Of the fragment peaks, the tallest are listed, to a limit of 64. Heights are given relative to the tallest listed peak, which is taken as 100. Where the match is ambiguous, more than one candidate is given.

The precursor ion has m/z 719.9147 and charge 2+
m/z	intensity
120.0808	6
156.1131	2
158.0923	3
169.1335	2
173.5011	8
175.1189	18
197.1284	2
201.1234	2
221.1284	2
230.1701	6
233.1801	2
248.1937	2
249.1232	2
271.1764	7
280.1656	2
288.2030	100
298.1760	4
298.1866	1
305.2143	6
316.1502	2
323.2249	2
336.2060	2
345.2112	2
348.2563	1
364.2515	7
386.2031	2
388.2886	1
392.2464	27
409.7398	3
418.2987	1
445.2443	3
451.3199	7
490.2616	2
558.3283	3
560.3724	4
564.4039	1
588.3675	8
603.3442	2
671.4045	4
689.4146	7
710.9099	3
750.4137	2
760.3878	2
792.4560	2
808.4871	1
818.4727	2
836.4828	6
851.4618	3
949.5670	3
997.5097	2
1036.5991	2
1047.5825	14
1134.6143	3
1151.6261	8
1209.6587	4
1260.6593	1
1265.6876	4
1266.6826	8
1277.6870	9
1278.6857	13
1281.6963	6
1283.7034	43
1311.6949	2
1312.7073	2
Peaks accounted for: 120.0808 = immonium F, 158.0923 = y1-17, 169.1335 = internal PV-28, 175.1189 = y1, 197.1284 = internal PV, 201.1234 = internal VT, 221.1284 = internal TF-28, 249.1232 = internal TF, 271.1764 = y2-17, 280.1656 = internal PVT-18, 288.2030 = y2, 298.1760 = internal PVT, 305.2143 = tag ion, 316.1502 = internal LSD, 364.2515 = a1, 386.2031 = y3-17, 392.2464 = b1, 445.2443 = internal PVTF, 490.2616 = y4, 558.3283 = internal PVTFL, 560.3724 = a3, 588.3675 = b3, 603.3442 = y5, 671.4045 = b4-18, 689.4146 = b4, 710.9099 = precursor-18^2, 750.4137 = y6, 808.4871 = a5, 818.4727 = b5-18, 836.4828 = b5, 851.4618 = y7, 949.5670 = b6, 1036.5991 = b7, 1047.5825 = y9, 1151.6261 = b8
Suggested sequence: [TMTpro]-SPVTFLSDLR (confident)
Chemical formula: C59[13C]7H108N14[15N]2O19; Theoretical neutral mass: 1437.8152 Da; Protein match: CCR4-NOT transcription complex, subunit 1 (Cnot1, G3V7M0); Protein positions: 2188-2197; Organism: Rattus norvegicus

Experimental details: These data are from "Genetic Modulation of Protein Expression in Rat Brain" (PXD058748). The sample was obtained from Rattus norvegicus. Experimental condition: material: whole brain. Proteolytic enzyme: trypsin. Fragmentation was carried out by HCD, with Orbitrap Fusion as the instrument.